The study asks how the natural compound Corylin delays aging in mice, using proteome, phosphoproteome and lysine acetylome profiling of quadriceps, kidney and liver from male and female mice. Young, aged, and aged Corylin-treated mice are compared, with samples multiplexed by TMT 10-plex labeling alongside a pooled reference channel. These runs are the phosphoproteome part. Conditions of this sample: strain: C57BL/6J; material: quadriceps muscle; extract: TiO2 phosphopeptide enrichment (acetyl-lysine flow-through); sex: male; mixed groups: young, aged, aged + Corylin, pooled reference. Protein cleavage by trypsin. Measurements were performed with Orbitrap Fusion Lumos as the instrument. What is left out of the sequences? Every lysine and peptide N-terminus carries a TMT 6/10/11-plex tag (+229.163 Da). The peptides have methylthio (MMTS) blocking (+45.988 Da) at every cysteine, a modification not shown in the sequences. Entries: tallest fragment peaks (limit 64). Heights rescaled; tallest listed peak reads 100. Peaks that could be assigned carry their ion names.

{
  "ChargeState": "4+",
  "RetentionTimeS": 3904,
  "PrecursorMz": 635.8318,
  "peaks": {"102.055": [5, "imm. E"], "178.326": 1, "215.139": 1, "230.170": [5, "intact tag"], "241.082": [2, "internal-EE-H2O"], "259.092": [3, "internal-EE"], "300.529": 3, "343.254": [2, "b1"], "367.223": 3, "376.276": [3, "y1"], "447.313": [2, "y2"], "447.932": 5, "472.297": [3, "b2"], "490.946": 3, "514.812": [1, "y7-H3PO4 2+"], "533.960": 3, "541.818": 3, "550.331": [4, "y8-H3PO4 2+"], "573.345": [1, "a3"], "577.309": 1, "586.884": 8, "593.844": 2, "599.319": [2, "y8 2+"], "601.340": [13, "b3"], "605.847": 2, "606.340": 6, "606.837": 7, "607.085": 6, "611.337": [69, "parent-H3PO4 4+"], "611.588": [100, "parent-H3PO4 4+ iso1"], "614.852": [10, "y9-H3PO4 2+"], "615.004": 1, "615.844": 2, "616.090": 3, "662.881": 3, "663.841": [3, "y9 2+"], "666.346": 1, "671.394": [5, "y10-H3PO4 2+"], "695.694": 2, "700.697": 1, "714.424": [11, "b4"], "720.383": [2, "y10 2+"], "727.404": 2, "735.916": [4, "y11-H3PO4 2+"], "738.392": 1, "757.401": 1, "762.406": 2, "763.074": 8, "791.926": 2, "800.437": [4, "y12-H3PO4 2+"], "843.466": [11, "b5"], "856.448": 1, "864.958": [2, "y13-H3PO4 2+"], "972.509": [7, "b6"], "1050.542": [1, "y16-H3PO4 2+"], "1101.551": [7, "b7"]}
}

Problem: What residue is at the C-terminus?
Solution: Lysine [K].

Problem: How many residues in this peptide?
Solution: Length: 17 residues.

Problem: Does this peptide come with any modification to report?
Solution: Yes, the peptide is modified: phosphorylation on S14.

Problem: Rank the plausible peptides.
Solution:
#1 IEELEEEIEAERAS[Phospho]RAK, probability 0.99

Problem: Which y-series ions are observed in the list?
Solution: y1, y2, y8, y9 and y10.